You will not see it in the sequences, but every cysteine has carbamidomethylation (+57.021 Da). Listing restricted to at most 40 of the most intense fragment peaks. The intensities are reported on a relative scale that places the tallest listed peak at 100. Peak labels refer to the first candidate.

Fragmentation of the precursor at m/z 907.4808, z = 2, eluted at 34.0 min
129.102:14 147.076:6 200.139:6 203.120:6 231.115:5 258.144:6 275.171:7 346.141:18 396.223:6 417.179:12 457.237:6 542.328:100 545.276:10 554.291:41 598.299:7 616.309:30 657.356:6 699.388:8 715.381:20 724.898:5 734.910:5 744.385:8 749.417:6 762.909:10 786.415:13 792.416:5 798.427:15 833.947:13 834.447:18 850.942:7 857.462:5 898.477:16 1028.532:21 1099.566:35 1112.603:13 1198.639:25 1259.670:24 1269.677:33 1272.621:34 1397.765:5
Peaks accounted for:
ion	m/z
y2	275.171
y5	542.328
y6	657.356
y7	744.385
y8	857.462
y10	1028.532
y11	1099.566
y12	1198.639
y13	1269.677
y14	1397.765
y14++	699.388
y15++	734.910
y16++	792.416
b2	231.115
b3	346.141
b4	417.179
b5	545.276
b6	616.309
b7	715.381
b8	786.415
b13	1272.621
y1-H2O	129.102
y2-NH3	258.144
b6-H2O	598.299
a2	203.120
precursor-H2O++	898.477
int AK	200.139
int PGLQ	396.223
Leading candidate: VMDAKAVAGNISDPGLQK
Probability: 90%
PTMs: none | Precursor mass error: +3.7 ppm | From protein: Vinculin (VCL, P18206)

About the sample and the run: The sample was prepared from Homo sapiens. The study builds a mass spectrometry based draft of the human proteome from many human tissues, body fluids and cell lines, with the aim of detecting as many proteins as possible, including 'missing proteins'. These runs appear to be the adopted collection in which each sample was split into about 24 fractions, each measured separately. The fragments were produced by HCD.